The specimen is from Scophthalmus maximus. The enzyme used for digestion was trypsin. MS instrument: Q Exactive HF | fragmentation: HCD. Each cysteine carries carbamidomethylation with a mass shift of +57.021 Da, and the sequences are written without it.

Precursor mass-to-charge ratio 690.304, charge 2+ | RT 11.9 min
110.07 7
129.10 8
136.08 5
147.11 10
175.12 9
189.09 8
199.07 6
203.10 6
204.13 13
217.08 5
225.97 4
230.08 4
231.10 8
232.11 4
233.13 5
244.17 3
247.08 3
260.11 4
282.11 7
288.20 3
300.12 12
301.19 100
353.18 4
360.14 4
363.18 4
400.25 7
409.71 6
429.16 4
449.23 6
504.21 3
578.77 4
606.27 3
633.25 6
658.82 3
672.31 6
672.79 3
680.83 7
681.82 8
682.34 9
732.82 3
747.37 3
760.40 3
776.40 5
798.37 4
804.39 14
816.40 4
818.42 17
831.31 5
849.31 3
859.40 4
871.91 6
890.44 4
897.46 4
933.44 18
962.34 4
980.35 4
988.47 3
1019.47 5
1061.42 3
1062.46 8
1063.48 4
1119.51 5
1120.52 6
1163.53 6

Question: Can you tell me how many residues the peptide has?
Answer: It has 13 residues.

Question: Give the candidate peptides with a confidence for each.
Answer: DTTEEGSEMVPGK, probability 99%

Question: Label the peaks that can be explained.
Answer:
  147.11 y1
  204.13 y2
  301.19 y3
  400.25 y4
  747.37 y7
  804.39 y8
  933.44 y9
  1062.46 y10
  1163.53 y11
  217.08 b2
  633.25 b6
  849.31 b8
  980.35 b9
  129.10 y1-H2O
  199.07 b2-H2O
  300.12 b3-H2O
  429.16 b4-H2O
  831.31 b8-H2O
  962.34 b9-H2O
  1061.42 b10-H2O
  189.09 a2
  203.10 internal TT
  231.10 internal TE
  360.14 internal TEE

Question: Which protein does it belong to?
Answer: Phosphatase and actin regulator 4 (SMAX5B_011948, A0A2U9AYZ2), residues 941 to 953 (shared; other genes: 1).

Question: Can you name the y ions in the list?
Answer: y1, y2, y3, y4, y7, y8, y9, y10 and y11.

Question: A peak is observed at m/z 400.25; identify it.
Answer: m/z 400.25 is assigned as y4, that is, the last 4 residues (VPGK), charge 1+.

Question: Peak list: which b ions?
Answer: b2, b6, b8 and b9.